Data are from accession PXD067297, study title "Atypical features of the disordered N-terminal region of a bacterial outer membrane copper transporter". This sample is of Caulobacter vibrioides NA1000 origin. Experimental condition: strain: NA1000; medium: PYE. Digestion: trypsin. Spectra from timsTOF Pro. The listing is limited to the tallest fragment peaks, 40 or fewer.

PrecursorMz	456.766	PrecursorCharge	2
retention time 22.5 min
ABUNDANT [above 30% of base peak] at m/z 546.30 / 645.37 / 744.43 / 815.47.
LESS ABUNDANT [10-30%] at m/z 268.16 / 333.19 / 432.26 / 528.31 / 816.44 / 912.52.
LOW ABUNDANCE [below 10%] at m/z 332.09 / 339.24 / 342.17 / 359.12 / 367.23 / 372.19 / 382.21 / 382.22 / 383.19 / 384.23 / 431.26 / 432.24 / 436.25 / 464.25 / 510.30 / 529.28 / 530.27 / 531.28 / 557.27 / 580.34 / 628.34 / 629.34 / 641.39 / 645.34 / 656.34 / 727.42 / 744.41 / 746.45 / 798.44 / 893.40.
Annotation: 333.19 y3, 432.26 y4, 546.30 y5, 645.37 y6, 744.43 y7, 815.47 y8, 268.16 b3, 367.23 b4, 580.34 b6, 529.28 y5-NH3, 628.34 y6-NH3, 798.44 y8-NH3, 464.25 b5-NH3, 339.24 a4, 912.52 precursor, 372.19 int(NVAS)
Proposed peptide: PAVVNVASR, 0.99
Modifications: none
Elemental formula: C39H69N13O12
Calculated mass: 911.5189 Da
Bonds covered: 6 of 8
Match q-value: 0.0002
From protein: DegP/HtrA-family serine protease (CCNA_01341, A0A0H3C696)
Peptide ends: one end was not made by the enzyme